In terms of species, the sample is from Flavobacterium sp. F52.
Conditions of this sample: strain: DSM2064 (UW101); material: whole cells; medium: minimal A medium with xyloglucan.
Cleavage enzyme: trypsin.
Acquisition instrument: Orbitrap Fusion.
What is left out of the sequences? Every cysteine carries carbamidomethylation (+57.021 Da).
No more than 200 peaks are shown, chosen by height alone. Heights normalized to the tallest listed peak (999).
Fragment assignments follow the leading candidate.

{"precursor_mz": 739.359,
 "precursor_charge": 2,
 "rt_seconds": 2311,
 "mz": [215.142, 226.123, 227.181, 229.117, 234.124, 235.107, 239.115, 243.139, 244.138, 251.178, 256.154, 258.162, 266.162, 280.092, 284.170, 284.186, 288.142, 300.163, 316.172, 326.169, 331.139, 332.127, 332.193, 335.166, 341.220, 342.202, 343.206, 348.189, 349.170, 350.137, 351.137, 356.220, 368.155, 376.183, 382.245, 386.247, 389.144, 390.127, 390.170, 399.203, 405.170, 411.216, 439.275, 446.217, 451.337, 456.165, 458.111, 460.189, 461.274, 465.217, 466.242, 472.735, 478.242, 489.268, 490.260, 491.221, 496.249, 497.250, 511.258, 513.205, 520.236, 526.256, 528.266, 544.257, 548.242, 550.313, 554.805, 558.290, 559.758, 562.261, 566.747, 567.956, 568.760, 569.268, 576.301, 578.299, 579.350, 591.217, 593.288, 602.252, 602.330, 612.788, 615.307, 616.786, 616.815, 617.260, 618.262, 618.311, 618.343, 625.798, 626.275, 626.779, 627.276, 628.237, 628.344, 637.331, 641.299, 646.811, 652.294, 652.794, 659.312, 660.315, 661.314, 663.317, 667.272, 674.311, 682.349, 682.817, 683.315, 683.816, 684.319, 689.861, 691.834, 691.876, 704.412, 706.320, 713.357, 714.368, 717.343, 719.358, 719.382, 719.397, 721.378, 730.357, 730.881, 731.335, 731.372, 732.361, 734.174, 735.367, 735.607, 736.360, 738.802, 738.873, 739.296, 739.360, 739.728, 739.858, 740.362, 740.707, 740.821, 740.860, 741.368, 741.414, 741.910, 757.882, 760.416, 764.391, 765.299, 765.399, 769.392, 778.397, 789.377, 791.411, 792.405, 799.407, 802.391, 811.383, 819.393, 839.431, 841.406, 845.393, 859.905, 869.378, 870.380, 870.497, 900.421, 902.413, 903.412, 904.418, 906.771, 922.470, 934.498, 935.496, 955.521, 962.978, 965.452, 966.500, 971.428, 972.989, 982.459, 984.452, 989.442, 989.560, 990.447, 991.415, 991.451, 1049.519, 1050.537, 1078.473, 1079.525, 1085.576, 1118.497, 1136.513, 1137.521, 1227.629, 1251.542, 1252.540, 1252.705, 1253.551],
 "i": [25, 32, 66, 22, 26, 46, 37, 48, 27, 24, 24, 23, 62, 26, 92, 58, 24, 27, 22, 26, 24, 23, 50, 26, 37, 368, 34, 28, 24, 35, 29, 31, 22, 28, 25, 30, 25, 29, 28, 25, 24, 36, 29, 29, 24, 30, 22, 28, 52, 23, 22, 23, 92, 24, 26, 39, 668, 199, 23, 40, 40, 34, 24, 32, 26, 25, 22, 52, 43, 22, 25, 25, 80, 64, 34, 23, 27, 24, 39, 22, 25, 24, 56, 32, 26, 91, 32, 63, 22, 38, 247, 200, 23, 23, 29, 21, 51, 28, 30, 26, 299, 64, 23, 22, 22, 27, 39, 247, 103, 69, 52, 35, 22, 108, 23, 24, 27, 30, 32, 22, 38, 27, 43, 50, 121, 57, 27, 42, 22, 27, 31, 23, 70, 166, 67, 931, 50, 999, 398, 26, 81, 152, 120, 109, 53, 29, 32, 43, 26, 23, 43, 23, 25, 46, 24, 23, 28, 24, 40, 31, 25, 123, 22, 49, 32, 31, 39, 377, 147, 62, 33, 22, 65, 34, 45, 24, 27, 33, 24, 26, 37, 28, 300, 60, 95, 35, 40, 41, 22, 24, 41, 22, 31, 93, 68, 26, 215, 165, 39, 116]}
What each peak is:
precursor++ M+1	739.858
precursor++	739.360
y4	496.249
precursor++ M+2	740.362
y7	902.413
b3	342.202
y8	989.442
y5	659.312
y10++	626.275
y11++	682.817
y10	1251.542
y10++ M+1	626.779
y4 M+1	497.250
y10 M+1	1252.540
precursor++ M+3	740.860
y7 M+1	903.412
y6	845.393
y10 M+2	1253.551
y11++ M+1	683.315
y8 M+1	990.447
y9	1136.513
y2	284.170
y4-H2O	478.242
y10-H2O++	617.260
y9++	568.760
y11++ M+2	683.816
y9 M+1	1137.521
y5 M+1	660.315
y2-H2O	266.162
y7 M+2	904.418
b6-H2O	615.307
a4	461.274
y11++ M+3	684.319
b5-H2O	558.290
y5-H2O	641.299
precursor-H2O++	730.357
FS internal	235.107
a7	791.411
y9-H2O++	559.758
b9	1079.525
b7	819.393
y8 M+2	991.451
YPDH internal	513.205
b8	982.459
b3 M+1	343.206
b5	576.301
y9-H2O	1118.497
IDF internal	376.183
y11-NH3++	674.311
y3	399.203
b4	489.268
SGW internal	331.139
y8-H2O	971.428
y10++ M+2	627.276
y5 M+2	661.314
ID internal	229.117
Peptide candidates:
1. LIDFSGWYPDHK | confident
Formula: C71H96N16O19
Calculated monoisotopic mass: 1476.7038 Da
Intensity explained: 62%
Precursor neutral mass: 1476.703 Da